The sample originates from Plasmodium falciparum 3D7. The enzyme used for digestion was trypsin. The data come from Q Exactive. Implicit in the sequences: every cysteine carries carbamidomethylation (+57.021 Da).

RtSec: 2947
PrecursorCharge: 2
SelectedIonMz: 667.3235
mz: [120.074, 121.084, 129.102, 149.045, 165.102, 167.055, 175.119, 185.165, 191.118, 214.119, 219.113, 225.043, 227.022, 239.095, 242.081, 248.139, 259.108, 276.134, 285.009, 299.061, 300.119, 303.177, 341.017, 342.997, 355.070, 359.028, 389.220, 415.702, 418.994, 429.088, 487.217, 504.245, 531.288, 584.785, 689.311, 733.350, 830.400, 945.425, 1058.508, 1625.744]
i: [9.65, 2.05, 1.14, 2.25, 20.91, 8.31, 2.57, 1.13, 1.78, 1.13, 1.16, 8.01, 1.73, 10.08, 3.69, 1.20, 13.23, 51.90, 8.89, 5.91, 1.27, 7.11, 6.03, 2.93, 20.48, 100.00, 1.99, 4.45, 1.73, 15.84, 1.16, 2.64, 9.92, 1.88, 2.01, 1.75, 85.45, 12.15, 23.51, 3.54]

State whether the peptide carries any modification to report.
None.

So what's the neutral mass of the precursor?
1332.632 Da = 2 × (m/z − 1.00728).

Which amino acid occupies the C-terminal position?
R, arginine.

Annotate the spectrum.
175.119  y1
248.139  a2
259.108  b2-17
276.134  b2
300.119  int(DPS)
303.177  y2
389.220  b3
415.702  y7(2+)
487.217  b4-17
504.245  b4
531.288  y4
584.785  y10-18(2+)
733.350  y6
830.400  y7
945.425  y8
1058.508  y9

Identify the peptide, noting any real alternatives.
FQIDPSDVEQR 0.99

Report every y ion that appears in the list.
y1, y2, y4, y6, y7, y8 and y9.

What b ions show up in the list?
b2, b3 and b4.

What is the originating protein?
Uncharacterized protein (PF3D7_1323600, Q8IE81), residues 324 to 334.

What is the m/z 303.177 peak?
m/z 303.177 is assigned as y2, that is, the last 2 residues (QR), charge 1+.